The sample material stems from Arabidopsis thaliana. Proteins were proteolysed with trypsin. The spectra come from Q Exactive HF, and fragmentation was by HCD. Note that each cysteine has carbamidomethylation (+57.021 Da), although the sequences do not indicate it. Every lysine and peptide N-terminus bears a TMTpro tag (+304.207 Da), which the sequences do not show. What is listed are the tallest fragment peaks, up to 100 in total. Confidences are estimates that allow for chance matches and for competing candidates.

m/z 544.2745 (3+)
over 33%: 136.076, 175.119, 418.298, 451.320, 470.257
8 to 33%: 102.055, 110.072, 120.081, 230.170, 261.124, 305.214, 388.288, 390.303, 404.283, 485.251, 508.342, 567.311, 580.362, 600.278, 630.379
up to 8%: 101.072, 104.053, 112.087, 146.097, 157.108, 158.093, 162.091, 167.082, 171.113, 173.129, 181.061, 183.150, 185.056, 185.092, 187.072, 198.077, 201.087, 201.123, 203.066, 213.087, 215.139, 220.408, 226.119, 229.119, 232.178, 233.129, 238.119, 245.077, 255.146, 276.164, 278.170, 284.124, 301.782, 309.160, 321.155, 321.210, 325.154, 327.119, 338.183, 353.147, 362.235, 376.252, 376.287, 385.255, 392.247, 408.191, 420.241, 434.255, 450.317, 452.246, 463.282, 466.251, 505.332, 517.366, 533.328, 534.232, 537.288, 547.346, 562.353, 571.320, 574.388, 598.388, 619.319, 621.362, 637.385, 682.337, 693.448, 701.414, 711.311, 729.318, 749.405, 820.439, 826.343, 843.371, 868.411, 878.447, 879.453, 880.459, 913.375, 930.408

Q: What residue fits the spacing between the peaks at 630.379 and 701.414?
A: Spacing 71.035 -> alanine (A), residue mass 71.037.

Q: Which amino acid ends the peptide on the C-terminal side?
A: Residue: arginine (R).

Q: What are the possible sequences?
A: LPDASNEDFYR, very strong, 99%

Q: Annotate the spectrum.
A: 175.119 is y1 | 338.183 is y2 | 485.251 is y3 | 600.278 is y4 | 729.318 is y5 | 843.371 is y6 | 418.298 is b1 | 630.379 is b3 | 701.414 is b4 | 157.108 is y1-H2O | 158.093 is y1-NH3 | 321.155 is y2-NH3 | 711.311 is y5-H2O | 826.343 is y6-NH3 | 913.375 is y7-NH3 | 390.303 is a1 | 284.124 is internal-PDA | 102.055 is immonium E | 112.087 is immonium R-NH3 | 120.081 is immonium F | 136.076 is immonium Y | 305.214 is intact tag

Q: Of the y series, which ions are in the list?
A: y1, y2, y3, y4, y5 and y6.

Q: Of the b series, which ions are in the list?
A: b1, b3 and b4.

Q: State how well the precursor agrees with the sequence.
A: The calculated m/z is 544.2726, so the error is +3.5 ppm.

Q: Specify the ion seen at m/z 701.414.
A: The signal at m/z 701.414 is annotated b4: the first 4 residues (LPDA), charge 1+.